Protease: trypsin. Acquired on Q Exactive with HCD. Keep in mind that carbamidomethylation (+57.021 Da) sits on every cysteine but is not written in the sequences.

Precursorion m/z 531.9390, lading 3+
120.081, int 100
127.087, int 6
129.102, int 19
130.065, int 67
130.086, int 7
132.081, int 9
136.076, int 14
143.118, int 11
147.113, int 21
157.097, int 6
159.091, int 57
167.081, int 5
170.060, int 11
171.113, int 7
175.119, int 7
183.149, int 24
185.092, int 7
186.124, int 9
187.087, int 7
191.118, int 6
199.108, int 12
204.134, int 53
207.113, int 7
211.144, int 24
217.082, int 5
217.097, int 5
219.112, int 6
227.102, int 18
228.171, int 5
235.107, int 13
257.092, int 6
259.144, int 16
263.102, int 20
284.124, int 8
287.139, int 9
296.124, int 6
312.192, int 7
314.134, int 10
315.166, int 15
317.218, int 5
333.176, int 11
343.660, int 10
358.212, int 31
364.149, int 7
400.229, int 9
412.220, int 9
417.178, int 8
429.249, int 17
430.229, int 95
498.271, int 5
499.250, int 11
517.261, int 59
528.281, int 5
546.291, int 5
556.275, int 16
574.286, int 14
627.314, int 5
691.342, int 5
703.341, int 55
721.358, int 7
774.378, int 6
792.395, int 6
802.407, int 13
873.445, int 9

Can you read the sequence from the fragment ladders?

At charge 3+, a precursor m/z of 531.9390 gives a neutral mass of 1592.795 Da.

We read the y series from the C-terminus, starting from water plus a proton (19.018):
y1 147.113: +128.095 = K
y2 204.134: +57.021 = G
y3 333.176: +129.042 = E
y4 430.229: +97.053 = P
y5 517.261: +87.032 = S
y6 703.341: +186.080 = W
y7 802.407: +99.066 = V
y8 873.445: +71.038 = A
Mass difference, last y ion to MH+: 720.36 = an unassigned stretch

b ions, from the N-terminus, starting at a proton (1.007):
b2 263.102: +262.095 = tentatively D + F, or M + M, order unknown
b3 364.149: +101.047 = T
b5 574.286: +210.137 = tentatively L/I + P, order unknown
b6 721.358: +147.072 = F
b7 792.395: +71.037 = A

Combined: [gap 262.095]T[gap 210.137]FAVWSPEGK. These steps give only the mass of each gap.

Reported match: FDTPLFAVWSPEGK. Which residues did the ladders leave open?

262.095 Da is FD, whose residues add up to 262.095.
210.137 Da is PL, whose residues add up to 210.137.
Total: 1592.787 Da calculated, 1592.795 Da from the precursor.

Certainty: high
Matched peaks:
y1+: 147.11
y2+: 204.13
y3+: 333.18
y4+: 430.23
y5+: 517.26
y6+: 703.34
y7+: 802.41
y8+: 873.45
b2+: 263.10
b3+: 364.15
b5+: 574.29
b6+: 721.36
b7+: 792.40
y1-H2O+: 129.10
y1-NH3+: 130.09
y2-H2O+: 186.12
y3-H2O+: 315.17
y4-H2O+: 412.22
y5-H2O+: 499.25
y6-NH3++: 343.66
b5-H2O+: 556.28
b7-H2O+: 774.38
a2+: 235.11
a5+: 546.29
internal AV-CO: 143.12
internal SP-CO: 157.10
internal SP-H2O: 167.08
internal AV: 171.11
internal PL-CO: 183.15
internal SP: 185.09
internal FA-CO: 191.12
internal TP: 199.11
internal PL: 211.14
internal DT: 217.08
internal FA: 219.11
internal PE: 227.10
internal PEG: 284.12
internal DTP-H2O: 296.12
internal TPL: 312.19
internal DTP: 314.13
internal PLF: 358.21
internal PLFA: 429.25
imm. F: 120.08
imm. W: 159.09